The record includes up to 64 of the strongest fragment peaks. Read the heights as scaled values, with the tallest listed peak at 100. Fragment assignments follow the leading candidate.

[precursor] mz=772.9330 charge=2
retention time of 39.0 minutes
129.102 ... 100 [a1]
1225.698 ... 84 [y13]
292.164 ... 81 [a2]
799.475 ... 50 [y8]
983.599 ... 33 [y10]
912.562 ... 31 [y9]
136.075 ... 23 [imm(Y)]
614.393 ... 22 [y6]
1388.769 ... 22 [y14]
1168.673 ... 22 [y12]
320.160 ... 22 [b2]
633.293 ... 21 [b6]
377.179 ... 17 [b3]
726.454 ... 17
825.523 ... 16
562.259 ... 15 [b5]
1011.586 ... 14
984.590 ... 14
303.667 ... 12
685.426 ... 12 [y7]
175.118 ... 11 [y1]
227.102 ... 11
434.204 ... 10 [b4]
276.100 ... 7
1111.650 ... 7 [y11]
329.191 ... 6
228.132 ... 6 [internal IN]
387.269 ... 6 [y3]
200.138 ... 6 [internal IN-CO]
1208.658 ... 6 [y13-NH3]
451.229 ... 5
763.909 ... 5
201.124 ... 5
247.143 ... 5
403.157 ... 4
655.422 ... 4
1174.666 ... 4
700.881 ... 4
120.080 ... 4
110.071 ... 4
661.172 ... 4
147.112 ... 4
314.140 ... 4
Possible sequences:
1. (cam)-VYGGQAINAGGIIVR [85%]
2. other [15%]
Elemental formula: C68H113N21O20
Theoretical neutral mass: 1543.8471 Da
Bonds covered: 11 of 14
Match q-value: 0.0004
Measured neutral mass: 1543.851 Da
Residues the ladder does not order: G10-I12, I13-V14

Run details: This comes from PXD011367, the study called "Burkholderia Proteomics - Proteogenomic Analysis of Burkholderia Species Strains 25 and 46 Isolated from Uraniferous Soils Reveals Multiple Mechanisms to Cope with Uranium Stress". This one is from Burkholderia sp. H5.7(2011). Experimental condition: strain: SRS-46; genome: SAMN08567954; material: cells; treatment: uranyl nitrate; dose: 1000 µM uranium; time: 1 day; medium: 4 M medium with 0.04% yeast extract. The digesting enzyme was trypsin. The mass spectrometer was Q Exactive.